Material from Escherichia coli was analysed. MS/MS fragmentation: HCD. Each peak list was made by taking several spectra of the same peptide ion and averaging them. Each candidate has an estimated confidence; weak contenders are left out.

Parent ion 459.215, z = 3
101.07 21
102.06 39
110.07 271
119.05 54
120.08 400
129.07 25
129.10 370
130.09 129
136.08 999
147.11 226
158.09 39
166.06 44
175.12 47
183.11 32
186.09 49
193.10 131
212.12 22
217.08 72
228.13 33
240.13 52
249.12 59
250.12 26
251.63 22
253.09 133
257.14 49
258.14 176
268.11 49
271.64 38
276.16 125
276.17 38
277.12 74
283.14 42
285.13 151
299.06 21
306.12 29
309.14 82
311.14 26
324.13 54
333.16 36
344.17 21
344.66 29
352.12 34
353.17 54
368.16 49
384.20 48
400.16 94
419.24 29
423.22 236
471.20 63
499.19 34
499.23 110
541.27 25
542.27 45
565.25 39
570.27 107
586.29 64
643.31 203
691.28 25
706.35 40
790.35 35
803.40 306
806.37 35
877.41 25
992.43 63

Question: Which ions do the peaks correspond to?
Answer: 102.06 is imm(E), 110.07 is imm(H), 120.08 is imm(F), 129.10 is y1-H2O, 130.09 is y1-NH3, 136.08 is imm(Y), 147.11 is y1, 212.12 is y3^2, 249.12 is int. FE-CO, 250.12 is b4^2, 253.09 is int. HD, 258.14 is y2-H2O, 276.16 is y2, 277.12 is int. FE, 283.14 is int. YF-CO, 285.13 is y4-NH3^2, 311.14 is int. YF, 324.13 is int. HDA, 368.16 is int. GYF, 384.20 is b3, 400.16 is int. FHD, 423.22 is y3, 471.20 is int. FHDA, 499.23 is b4, 542.27 is a5, 565.25 is y9^2, 570.27 is b5, 586.29 is y4, 643.31 is y5, 790.35 is b7, 806.37 is y6, 877.41 is y7, 992.43 is y8

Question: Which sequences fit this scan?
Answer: VFHDAYGYFEK
Assignment confidence: very strong

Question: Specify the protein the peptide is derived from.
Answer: High-affinity zinc uptake system protein ZnuA (znuA, P39172), residues 205 to 215.